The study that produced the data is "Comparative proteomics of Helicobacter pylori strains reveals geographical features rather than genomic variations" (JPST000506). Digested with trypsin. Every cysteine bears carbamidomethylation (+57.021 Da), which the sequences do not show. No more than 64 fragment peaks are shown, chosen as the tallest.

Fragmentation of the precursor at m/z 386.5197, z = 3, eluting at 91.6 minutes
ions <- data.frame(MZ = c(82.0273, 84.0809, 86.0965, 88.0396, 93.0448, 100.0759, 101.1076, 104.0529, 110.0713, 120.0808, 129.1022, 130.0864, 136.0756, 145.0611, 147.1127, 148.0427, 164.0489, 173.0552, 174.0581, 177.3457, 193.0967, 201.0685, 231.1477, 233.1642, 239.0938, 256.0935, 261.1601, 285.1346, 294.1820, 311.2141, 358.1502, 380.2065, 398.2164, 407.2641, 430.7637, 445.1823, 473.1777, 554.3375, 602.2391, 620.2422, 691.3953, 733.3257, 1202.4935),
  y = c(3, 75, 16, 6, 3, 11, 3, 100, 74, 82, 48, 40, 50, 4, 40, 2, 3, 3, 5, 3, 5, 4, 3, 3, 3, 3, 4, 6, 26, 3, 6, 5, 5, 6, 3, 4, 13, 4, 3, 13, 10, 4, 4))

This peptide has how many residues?
9 residues in total.

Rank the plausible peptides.
1) MDGYHFLFK, probability 0.99

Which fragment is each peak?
{"84.0809": "Imm-K-NH3", "86.0965": "Imm-L/I", "88.0396": "Imm-D", "101.1076": "Imm-K", "104.0529": "Imm-M", "110.0713": "Imm-H", "120.0808": "Imm-F", "129.1022": "y1-H2O", "130.0864": "y1-NH3", "136.0756": "Imm-Y", "145.0611": "internal DG-CO", "147.1127": "y1", "173.0552": "internal DG", "233.1642": "internal FL-CO", "261.1601": "internal FL", "285.1346": "internal HF", "294.1820": "y2", "358.1502": "internal GYH", "398.2164": "internal HFL", "407.2641": "y3", "473.1777": "internal DGYH", "554.3375": "y4", "691.3953": "y5"}

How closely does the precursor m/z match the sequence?
m/z calculated: 386.5198. Resulting error: -0.2 ppm.

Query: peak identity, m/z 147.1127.
Peak m/z 147.1127 -> y1: the last residue (K), charge 1+.

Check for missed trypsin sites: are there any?
It has none.